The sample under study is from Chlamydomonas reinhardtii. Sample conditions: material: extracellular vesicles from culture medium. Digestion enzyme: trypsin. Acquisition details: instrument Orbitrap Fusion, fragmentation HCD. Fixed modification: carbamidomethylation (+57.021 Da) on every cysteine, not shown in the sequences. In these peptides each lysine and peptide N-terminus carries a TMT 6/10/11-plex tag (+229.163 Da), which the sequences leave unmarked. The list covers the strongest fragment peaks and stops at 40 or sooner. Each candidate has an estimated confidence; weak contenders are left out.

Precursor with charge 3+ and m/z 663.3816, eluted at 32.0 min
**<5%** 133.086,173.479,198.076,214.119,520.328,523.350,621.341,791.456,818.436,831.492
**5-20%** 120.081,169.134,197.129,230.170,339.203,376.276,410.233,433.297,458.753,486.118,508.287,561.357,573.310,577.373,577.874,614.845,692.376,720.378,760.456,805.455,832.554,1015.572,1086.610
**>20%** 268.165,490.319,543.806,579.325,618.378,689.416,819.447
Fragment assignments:
| m/z | ion |
|---|---|
| 819.447 | b5 |
| 618.378 | y5 |
| 490.319 | y3 |
| 268.165 | PVA internal |
| 689.416 | y6 |
| 561.357 | y4 |
| 720.378 | b4 |
| 433.297 | y2 |
| 376.276 | y1 |
| 339.203 | PVAA internal |
| 760.456 | y7 |
| 1015.572 | b7 |
| 230.170 | whole tag |
| 120.081 | imm(F) |
| 197.129 | VP internal |
| 573.310 | b3 |
| 169.134 | VP-CO internal |
| 1086.610 | b8 |
| 831.492 | y8 |
| 791.456 | a5 |
| 214.119 | AAA internal |
Best match: DLDFVPVAAAAAGAGGK, probability 0.99
PTMs: only the fixed ones; Chemical formula: C84[13C]8H148N20[15N]2O26; Calculated monoisotopic mass: 1987.1144 Da; Precursor error: +4.3 ppm; Bond coverage: 13 of 16; Organism: Chlamydomonas reinhardtii; Residues the ladder does not order: D1-D3, P6-V7